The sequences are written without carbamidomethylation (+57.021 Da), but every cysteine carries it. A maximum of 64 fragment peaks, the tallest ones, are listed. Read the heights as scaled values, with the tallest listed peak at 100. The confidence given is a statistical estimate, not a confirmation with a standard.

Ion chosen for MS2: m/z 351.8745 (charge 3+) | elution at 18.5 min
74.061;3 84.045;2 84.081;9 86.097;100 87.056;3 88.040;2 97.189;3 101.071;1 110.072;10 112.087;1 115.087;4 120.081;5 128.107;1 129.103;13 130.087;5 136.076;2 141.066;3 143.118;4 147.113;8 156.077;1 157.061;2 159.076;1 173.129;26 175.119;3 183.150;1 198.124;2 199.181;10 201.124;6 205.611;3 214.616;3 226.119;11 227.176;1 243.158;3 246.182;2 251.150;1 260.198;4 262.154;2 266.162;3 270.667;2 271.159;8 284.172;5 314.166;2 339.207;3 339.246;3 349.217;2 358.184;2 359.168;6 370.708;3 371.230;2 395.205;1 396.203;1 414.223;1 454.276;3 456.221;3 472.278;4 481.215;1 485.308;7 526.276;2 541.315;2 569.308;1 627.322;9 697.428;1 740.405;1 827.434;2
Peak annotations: 147.113 y1 +K; 74.061 y1(2+); 284.172 y2 +H; 526.276 y4 +NQ; 627.322 y5 +T; 314.166 y5(2+); 740.405 y6 +L; 370.708 y6(2+); 827.434 y7 +S; 414.223 y7(2+); 227.176 b2 +LL; 129.103 y1-H2O; 130.087 y1-NH3; 266.162 y2-H2O; 395.205 y3-NH3; 199.181 a2; 173.129 int(LS-CO); 201.124 int(LS); 481.215 int(TNQH); 84.045 Q-NH3 immonium; 84.081 K-NH3 immonium; 86.097 L/I immonium; 87.056 N immonium; 101.071 Q immonium; 110.072 H immonium
Top hit: LLSLTNQHK - 0.99
PTMs: none
Precursor mass error: +3.6 ppm
Cleavages seen: 6 of 8
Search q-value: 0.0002
Order taken from the database: N6-Q7

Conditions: Cleavage enzyme: trypsin. Data acquired on Q Exactive HF.